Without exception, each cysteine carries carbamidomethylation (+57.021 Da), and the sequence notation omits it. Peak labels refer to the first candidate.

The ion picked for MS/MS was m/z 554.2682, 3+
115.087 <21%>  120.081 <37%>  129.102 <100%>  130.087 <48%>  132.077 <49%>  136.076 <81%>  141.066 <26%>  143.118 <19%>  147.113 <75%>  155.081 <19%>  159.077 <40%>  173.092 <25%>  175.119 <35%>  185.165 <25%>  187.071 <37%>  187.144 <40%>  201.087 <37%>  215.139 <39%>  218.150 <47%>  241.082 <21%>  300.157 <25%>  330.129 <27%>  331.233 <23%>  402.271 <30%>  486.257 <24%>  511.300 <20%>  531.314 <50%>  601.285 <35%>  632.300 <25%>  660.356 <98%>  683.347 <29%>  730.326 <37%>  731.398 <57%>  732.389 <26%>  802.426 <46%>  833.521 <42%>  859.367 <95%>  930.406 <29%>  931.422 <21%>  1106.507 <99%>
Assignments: 129.102 -> y1-H2O, 130.087 -> y1-NH3, 147.113 -> y1, 173.092 -> internal EA-CO, 201.087 -> internal EA, 218.150 -> y2, 330.129 -> internal EEA, 331.233 -> y3, 402.271 -> y4, 486.257 -> b4, 531.314 -> y5, 601.285 -> b5, 660.356 -> y6, 730.326 -> b6, 731.398 -> y7, 802.426 -> y8, 859.367 -> b7, 930.406 -> b8
Sequence: KLEDDEEAAEEALAK (confidence 0.99)
Modified residues: none
Formula: C69H113N17O30
Explained intensity: 53%
Bond coverage: 11 of 14

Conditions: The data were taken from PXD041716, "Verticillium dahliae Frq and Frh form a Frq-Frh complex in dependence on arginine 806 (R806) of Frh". The biological material was derived from Verticillium dahliae JR2. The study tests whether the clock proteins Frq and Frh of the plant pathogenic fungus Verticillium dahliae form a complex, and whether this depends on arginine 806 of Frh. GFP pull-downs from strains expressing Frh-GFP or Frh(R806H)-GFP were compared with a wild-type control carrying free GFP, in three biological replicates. Mycelia grown 2 days in simulated xylem medium in light; GFP-trap pull-down; chloroform-methanol extraction; trypsin digestion with RapiGest; StageTip cleanup; LC-MS/MS on Q Exactive HF (HCD); MaxQuant/Perseus label-free analysis. Recorded for this sample: strain: JR2; material: mycelium; medium: simulated xylem medium; time: 2 days; extract: GFP pull-down eluate. The sample was digested using trypsin. Spectrometer: Q Exactive HF. The peak lists were processed by MaxQuant, which moves fragments of known charge to their 1+ m/z.